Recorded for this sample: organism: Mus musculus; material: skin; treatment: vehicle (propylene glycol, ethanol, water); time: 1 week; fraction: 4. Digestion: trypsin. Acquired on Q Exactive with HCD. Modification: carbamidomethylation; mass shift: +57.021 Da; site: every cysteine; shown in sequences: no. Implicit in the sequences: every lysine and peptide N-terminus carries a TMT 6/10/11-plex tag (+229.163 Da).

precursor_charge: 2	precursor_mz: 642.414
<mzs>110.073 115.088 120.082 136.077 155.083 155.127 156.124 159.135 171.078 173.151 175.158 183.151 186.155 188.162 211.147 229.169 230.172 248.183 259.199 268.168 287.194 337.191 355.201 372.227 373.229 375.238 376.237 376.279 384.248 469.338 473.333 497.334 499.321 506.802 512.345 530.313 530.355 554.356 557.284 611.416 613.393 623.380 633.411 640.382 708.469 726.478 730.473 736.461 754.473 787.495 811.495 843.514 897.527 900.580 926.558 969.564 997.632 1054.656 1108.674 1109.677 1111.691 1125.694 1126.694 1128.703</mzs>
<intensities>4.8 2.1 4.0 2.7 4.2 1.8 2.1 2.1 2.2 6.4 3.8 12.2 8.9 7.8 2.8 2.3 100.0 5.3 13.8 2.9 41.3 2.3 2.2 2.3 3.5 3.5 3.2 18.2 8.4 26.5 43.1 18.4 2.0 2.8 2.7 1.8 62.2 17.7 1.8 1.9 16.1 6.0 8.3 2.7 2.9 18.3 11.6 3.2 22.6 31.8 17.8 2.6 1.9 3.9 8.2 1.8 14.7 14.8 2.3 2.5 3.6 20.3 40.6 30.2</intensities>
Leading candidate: GPIGSIGPK, 0.99
Modified residues: only the fixed ones | Chemical formula: C53[13C]8H104N12[15N]2O15 | Calculated monoisotopic mass: 1282.8015 Da | Intensity explained: 69% | Bonds covered: 7 of 8 | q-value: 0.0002 | Order taken from the database: S5-I6
Assignments:
376.28  y1 +K
473.33  y2 +P
530.36  y3 +G
730.47  y5 +SI
787.50  y6 +G
900.58  y7 +I
997.63  y8 +P
499.32  y8^2
287.19  b1 +G
384.25  b2 +P
497.33  b3 +I
554.36  b4 +G
754.47  b6 +SI
811.50  b7 +G
512.35  y3-H2O
623.38  b5-H2O
736.46  b6-H2O
259.20  a1
469.34  a3
726.48  a6
633.41  parent-H2O^2
155.08  int. GP
183.15  int. PI-CO
211.15  int. PI
268.17  int. PIG
355.20  int. PIGS
230.17  intact tag